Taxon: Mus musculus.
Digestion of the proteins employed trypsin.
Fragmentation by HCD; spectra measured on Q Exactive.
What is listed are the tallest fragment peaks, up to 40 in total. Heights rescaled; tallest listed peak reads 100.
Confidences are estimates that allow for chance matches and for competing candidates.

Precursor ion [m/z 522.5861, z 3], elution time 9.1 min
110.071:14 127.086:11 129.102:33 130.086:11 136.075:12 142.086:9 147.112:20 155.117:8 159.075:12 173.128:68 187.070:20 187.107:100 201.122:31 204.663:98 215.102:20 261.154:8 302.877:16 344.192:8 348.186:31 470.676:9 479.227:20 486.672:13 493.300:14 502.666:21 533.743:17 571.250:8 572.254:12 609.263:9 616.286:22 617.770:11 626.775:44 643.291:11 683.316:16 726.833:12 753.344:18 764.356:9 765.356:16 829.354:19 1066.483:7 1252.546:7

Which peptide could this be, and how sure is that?
  LSIGEGQQHHMGGSK | 99%

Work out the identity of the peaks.
110.07 -> immonium H, 129.10 -> y1-H2O, 130.09 -> y1-NH3, 147.11 -> y1, 159.08 -> GE-CO internal, 173.13 -> a2, 187.07 -> GE internal, 201.12 -> b2, 348.19 -> y4, 479.23 -> y5, 533.74 -> y10^2+, 616.29 -> y6, 617.77 -> y12-H2O^2+, 626.78 -> y12^2+, 683.32 -> y13^2+, 726.83 -> y14^2+, 753.34 -> y7, 1066.48 -> y10, 1252.55 -> y12

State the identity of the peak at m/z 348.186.
It is y4 at m/z 348.186: the last 4 residues (GGSK), charge 1+.